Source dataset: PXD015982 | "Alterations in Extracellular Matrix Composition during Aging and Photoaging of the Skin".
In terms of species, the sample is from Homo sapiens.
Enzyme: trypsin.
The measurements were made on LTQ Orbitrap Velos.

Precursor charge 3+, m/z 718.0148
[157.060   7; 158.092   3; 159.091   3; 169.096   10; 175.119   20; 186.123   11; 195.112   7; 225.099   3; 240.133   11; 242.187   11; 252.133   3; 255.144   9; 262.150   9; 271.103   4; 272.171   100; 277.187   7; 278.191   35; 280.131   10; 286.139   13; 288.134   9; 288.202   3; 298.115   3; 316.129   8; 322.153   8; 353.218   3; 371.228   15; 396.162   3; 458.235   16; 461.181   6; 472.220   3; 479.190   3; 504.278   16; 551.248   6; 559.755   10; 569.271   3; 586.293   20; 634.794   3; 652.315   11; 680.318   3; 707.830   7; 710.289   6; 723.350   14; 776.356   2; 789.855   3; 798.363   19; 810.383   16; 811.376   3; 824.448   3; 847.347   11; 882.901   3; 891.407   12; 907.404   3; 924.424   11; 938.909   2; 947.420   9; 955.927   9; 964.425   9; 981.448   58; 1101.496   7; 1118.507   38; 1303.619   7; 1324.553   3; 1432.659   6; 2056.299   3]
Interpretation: IKEWYEK(cam)HGNSHQGEPR - very likely, 90%
PTMs: carbamidomethylation on K7
Calculated mass: 2151.0246 Da
Matched intensity: 71%
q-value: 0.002
Organism: Homo sapiens
Peak identities: 175.119 y1 +R; 272.171 y2 +P; 458.235 y4 +GE; 586.293 y5 +Q; 723.350 y6 +H; 810.383 y7 +S; 924.424 y8 +N; 981.448 y9 +G; 1118.507 y10 +H; 559.755 y10²⁺; 1303.619 y11 +K(cam); 652.315 y11²⁺; 1432.659 y12 +E; 798.363 y13²⁺ +Y; 891.407 y14²⁺ +W; 955.927 y15²⁺ +E; 680.318 y16³⁺ +K; 242.187 b2 +IK; 371.228 b3 +E; 158.092 y1-NH3; 255.144 y2-NH3; 569.271 y5-NH3; 907.404 y8-NH3; 964.425 y9-NH3; 551.248 y10-NH3²⁺; 707.830 y12-H2O²⁺; 789.855 y13-NH3²⁺; 882.901 y14-NH3²⁺; 947.420 y15-NH3²⁺; 353.218 b3-H2O; 225.099 int(SH); 288.134 int(EW-CO); 316.129 int(EW); 396.162 int(HGNS); 461.181 int(EWY-H2O); 479.190 int(EWY); 159.091 imm W